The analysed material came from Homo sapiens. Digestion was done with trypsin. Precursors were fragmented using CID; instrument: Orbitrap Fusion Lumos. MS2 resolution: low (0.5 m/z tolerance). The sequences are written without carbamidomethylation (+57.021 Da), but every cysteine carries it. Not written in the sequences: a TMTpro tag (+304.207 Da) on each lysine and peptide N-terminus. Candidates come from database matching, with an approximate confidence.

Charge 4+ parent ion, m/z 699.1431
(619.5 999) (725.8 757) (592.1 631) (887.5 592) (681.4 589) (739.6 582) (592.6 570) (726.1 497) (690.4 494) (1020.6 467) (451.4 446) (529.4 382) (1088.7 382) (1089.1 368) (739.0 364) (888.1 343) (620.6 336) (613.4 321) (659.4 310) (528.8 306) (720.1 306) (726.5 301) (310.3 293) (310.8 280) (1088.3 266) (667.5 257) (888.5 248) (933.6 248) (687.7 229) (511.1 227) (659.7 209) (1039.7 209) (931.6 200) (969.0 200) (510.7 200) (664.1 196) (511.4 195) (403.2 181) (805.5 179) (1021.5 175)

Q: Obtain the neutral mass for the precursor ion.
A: With 1.00728 as the proton mass, (m/z − 1.00728) × 4 = 2792.543 Da.

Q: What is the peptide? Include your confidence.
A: NTDVAQSPEAPKQEAPAK, 0.99

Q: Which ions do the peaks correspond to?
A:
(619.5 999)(y3+) (725.8 757)(?) (592.1 631)(y11+++) (887.5 592)(y11++) (681.4 589)(?) (739.6 582)(?) (592.6 570)(?) (726.1 497)(?) (690.4 494)(y4+) (1020.6 467)(b7+) (451.4 446)(y1+) (529.4 382)(?) (1088.7 382)(?) (1089.1 368)(?) (739.0 364)(y8++) (888.1 343)(?) (620.6 336)(y3+ iso1) (613.4 321)(?) (659.4 310)(b10++) (528.8 306)(?) (720.1 306)(?) (726.5 301)(?) (310.3 293)(y3++) (310.8 280)(?) (1088.3 266)(b15++) (667.5 257)(?) (888.5 248)(?) (933.6 248)(b6+) (687.7 229)(y14+++) (511.1 227)(?) (659.7 209)(?) (1039.7 209)(?) (931.6 200)(?) (969.0 200)(?) (510.7 200)(?) (664.1 196)(y13+++) (511.4 195)(?) (403.2 181)(b5++) (805.5 179)(b5+) (1021.5 175)(b7+ iso1)

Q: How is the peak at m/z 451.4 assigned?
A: The peak at m/z 451.4 belongs to y1+, i.e. the last residue (K), charge 1+.

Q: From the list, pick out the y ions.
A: y1, y3, y4, y8, y11, y13 and y14.